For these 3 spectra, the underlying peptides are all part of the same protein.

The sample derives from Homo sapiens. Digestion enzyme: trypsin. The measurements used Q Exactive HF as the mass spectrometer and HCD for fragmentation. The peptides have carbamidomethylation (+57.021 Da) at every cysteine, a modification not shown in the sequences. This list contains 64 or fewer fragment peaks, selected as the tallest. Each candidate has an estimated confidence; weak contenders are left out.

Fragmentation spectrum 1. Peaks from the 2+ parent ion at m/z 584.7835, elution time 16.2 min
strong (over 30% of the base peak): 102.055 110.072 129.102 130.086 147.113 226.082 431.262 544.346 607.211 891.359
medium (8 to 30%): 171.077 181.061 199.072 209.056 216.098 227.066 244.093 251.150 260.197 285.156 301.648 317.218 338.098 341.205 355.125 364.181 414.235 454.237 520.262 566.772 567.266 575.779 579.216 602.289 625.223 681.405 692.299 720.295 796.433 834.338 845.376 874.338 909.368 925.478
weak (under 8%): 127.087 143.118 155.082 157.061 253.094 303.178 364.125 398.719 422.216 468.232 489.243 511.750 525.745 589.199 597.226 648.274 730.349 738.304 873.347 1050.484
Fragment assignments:
* 147.113 = y1+
* 130.086 = y1-NH3+
* 129.102 = y1-H2O+
* 102.055 = a1+
* 110.072 = immonium H
* 431.262 = y4+
* 226.082 = b2-H2O+
* 544.346 = y5+
* 607.211 = b5-H2O+
* 891.359 = b8-H2O+
* 681.405 = y6+
* 575.779 = precursor-H2O++
* 796.433 = y7+
* 317.218 = y3+
* 244.093 = b2+
* 925.478 = y8+
* 341.205 = y6++
* 260.197 = y2+
* 285.156 = internal-LNG
* 720.295 = b6-H2O+
* 909.368 = b8+
* 834.338 = b7-H2O+
* 520.262 = y9++
* 227.066 = b2-NH3+
* 625.223 = b5+
* 454.237 = y8-H2O++
* 216.098 = a2+
* 414.235 = y4-NH3+
* 355.125 = b3-H2O+
* 251.150 = internal-HL
* 398.719 = y7++
* 253.094 = internal-DH
* 511.750 = y9-NH3++
* 422.216 = internal-HLNG
* 597.226 = a5+
* 738.304 = b6+
Suggested sequence: ENEDHLNGLK - very strong

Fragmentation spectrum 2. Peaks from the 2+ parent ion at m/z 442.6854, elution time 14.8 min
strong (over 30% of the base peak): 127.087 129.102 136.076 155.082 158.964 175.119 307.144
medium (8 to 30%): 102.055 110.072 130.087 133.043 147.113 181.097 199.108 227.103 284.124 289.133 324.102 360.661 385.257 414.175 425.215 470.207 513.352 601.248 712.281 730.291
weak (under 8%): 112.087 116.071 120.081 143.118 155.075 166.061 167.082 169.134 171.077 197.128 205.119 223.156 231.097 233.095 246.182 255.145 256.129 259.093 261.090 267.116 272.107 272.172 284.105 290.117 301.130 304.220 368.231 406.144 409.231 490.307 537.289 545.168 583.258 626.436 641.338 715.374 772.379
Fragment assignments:
* 127.087 = a2+
* 307.144 = y2+
* 155.082 = b2+
* 129.102 = y1-H2O+
* 136.076 = immonium Y
* 730.291 = y5+
* 601.248 = y4+
* 470.207 = y3+
* 147.113 = y1+
* 133.043 = immonium C(cam)
* 712.281 = y5-H2O+
* 414.175 = y6++
* 284.124 = b3+
* 130.087 = y1-NH3+
* 324.102 = internal-YC
* 199.108 = internal-PE-CO
* 227.103 = internal-PE
* 102.055 = immonium E
* 289.133 = y2-H2O+
* 256.129 = a3+
* 261.090 = internal-EM
* 290.117 = y2-NH3+
* 301.130 = y4++
* 233.095 = internal-EM-CO
Suggested sequence: GPEMYCK - very strong

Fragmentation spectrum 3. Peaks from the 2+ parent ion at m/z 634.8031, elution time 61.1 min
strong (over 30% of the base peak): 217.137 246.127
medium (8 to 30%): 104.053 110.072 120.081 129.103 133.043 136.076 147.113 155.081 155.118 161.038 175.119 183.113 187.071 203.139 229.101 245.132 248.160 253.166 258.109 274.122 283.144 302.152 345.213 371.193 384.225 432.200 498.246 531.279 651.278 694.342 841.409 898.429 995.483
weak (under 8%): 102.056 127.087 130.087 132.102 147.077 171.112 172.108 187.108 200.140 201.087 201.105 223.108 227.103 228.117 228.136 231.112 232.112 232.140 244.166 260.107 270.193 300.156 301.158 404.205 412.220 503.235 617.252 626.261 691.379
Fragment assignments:
* 246.127 = a2+
* 995.483 = y9+
* 345.213 = y3+
* 302.152 = internal-PGF
* 120.081 = immonium F
* 133.043 = a1+
* 155.081 = internal-PG
* 187.071 = internal-GE
* 651.278 = internal-PGFYGE
* 694.342 = y6+
* 136.076 = immonium Y
* 147.113 = y1+
* 898.429 = y8+
* 129.103 = y1-H2O+
* 274.122 = b2+
* 531.279 = y5+
* 498.246 = y9++
* 841.409 = y7+
* 248.160 = y2+
* 127.087 = internal-PG-CO
* 102.056 = immonium E
* 130.087 = y1-NH3+
* 227.103 = internal-EP
Suggested sequence: CLPGFYGEPTK - very strong

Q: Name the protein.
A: Laminin subunit alpha-2 (LAMA2, P24043).